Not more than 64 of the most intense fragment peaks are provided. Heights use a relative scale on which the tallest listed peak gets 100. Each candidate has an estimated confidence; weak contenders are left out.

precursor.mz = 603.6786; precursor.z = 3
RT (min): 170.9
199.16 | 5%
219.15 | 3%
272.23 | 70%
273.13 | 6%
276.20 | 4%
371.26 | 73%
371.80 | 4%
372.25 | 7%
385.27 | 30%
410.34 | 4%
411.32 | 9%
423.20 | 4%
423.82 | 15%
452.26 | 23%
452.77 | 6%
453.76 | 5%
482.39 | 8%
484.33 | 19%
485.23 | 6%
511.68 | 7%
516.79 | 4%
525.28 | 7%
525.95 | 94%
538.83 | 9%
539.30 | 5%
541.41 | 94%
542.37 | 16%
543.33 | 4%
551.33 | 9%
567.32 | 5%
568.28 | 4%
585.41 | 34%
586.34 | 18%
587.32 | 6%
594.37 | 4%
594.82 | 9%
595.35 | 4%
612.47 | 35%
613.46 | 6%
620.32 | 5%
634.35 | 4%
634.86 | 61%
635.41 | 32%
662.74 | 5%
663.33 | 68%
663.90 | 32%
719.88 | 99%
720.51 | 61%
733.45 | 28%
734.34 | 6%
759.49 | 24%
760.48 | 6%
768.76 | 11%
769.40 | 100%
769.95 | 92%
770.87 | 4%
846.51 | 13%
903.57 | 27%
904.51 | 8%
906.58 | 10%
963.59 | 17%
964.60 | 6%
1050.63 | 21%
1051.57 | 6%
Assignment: (+304.21)-EEGILGFFAGLVPR 99%
Mods: a TMTpro tag on the N-terminus
Chemical formula: C79[13C]7H134N18[15N]2O22
Theoretical neutral mass: 1808.0157 Da
Explained intensity: 68%
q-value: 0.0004
Observed mass: 1808.014 Da
What each peak is: y2 272.23 | y3 371.26 | b5++ 423.82 | b6++ 452.26 | y9++ 482.39 | y4 484.33 | y4 isotope 485.23 | b7-H2O++ 516.79 | b7++ 525.95 | y10++ 538.83 | y5 541.41 | y5 isotope 542.37 | y6 612.47 | y6 isotope 613.46 | b3 620.32 | b9++ 634.86 | b10++ 663.33 | b11++ 719.88 | b4 733.45 | b4 isotope 734.34 | y7 759.49 | b12++ 769.40 | b5 846.51 | b6 903.57 | b6 isotope 904.51 | y8 906.58 | y9 963.59 | y9 isotope 964.60 | b7 1050.63 | b7 isotope 1051.57

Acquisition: Organism(s): Homo sapiens. Conditions of this sample: strain: Ramos; material: cells; extract: streptavidin enrichment of probe-labelled proteins (protein-directed ABPP); method: TMT multiplex, MS3, Orbitrap; multiplexed conditions: DMSO or competitors FWG-1A, FWG-1B, FWG-2A, FWG-2B (50 µM, 3 h) followed by alkyne probes FWG-3A, FWG-3B, FWG-4A, FWG-4B (10 µM, 1 h); fraction: 01. Enzyme used for proteolysis: trypsin. How were the ions fragmented? By CID. Expect fragment mass errors of up to 0.5 m/z.